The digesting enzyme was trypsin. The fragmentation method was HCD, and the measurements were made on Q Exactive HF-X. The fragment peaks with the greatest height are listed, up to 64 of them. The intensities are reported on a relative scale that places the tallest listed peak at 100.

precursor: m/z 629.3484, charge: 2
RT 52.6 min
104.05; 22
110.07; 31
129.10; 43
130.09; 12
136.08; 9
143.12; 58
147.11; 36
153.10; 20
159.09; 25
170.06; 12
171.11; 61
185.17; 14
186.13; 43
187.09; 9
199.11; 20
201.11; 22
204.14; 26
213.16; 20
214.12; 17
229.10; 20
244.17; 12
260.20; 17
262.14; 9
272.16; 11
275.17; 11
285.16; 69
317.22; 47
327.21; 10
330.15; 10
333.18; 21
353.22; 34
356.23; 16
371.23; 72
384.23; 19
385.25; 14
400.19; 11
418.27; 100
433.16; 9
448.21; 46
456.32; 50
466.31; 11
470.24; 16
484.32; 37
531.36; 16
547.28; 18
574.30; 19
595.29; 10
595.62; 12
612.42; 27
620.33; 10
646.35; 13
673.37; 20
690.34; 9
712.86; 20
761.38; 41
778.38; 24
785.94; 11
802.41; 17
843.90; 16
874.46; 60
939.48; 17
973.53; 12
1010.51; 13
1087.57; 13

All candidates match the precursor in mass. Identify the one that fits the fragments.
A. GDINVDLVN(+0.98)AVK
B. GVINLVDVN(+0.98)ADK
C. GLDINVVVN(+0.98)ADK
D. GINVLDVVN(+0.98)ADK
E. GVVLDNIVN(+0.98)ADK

(D)
Series b and y, matched ions: 2 for A, 8 for B, 8 for C, 13 for D and 5 for E.

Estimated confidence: very strong, 99%
Interpreted peaks: y1 = 147.11, y2 = 262.14, y3 = 333.18, y4 = 448.21, y5 = 547.28, y6 = 646.35, y7 = 761.38, y8 = 874.46, y9 = 973.53, y10 = 1087.57, b2 = 171.11, b3 = 285.16, b4 = 384.23, y1-H2O = 129.10, y1-NH3 = 130.09, b2-H2O = 153.10, a2 = 143.12, a4 = 356.23, internal INV = 327.21